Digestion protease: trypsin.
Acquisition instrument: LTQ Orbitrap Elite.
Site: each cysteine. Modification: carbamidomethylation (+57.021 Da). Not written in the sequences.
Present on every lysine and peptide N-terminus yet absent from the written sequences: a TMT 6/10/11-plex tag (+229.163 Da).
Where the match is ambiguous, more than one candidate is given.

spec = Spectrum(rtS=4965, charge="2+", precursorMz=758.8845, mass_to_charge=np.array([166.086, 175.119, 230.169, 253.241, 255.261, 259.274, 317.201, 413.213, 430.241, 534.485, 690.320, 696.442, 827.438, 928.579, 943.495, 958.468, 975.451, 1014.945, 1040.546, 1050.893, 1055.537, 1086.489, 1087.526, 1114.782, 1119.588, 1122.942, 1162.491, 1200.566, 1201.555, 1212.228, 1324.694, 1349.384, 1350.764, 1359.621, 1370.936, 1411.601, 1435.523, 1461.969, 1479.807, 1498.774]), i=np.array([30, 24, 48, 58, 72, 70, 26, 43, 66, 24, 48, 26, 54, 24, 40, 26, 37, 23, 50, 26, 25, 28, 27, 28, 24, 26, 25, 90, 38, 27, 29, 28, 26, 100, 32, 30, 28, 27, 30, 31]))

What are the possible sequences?
1. SPQGIDMEPGTR 0.99

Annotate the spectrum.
[(1200.566, "y11"), (430.241, "y4"), (827.438, "b6"), (690.320, "y6"), (230.169, "cleaved tag"), (413.213, "y4-NH3"), (975.451, "y9"), (1086.489, "y10-NH3"), (1087.526, "b8"), (317.201, "b1"), (175.119, "y1")]

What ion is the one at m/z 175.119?
Identity of m/z 175.119: y1 - the last residue (R), charge 1+.

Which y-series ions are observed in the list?
y1, y4, y6, y9 and y11.